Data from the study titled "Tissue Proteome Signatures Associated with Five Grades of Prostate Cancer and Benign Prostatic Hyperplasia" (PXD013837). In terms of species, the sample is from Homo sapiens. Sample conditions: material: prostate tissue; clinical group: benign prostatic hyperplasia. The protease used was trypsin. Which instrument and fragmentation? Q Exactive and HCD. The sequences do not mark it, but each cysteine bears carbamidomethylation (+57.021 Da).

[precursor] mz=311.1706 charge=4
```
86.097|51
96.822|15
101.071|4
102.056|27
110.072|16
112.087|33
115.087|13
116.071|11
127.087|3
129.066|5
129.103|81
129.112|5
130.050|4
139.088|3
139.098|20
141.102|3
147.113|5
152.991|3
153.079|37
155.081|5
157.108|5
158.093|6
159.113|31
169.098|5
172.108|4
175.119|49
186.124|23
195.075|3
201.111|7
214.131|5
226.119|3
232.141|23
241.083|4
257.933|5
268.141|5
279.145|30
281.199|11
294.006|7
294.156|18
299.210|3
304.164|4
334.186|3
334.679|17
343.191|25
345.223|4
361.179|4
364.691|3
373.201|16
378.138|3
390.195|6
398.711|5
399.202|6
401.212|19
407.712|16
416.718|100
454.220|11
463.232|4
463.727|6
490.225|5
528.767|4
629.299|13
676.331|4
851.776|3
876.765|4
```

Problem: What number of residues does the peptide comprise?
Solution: 10 residues in total.

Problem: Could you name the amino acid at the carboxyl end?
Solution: Arginine (R).

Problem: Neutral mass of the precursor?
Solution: 1240.653 Da. Working: subtract the proton mass 1.00728 from the m/z, then multiply by 4.

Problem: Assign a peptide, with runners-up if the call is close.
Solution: {"GKLEEQRPER": "confident, 99%"}

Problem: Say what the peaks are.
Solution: 86.097 is imm. L/I, 175.119 is y1, 112.087 is imm. R-17, 279.145 is b5^2, 102.056 is imm. E, 343.191 is y5^2, 186.124 is b2, 401.212 is y3, 334.679 is y5-17^2, 407.712 is y6^2, 281.199 is b3-18, 201.111 is y3^2, 399.202 is y6-17^2, 158.093 is y1-17, 463.727 is y7-17^2, 129.112 is imm. R, 398.711 is y6-18^2, 157.108 is y1-18, 169.098 is b2-17, 101.071 is imm. Q, 463.232 is y7-18^2, 304.164 is y2, 528.767 is y8^2, 299.210 is b3, 334.186 is y5-18^2, 141.102 is b3-18^2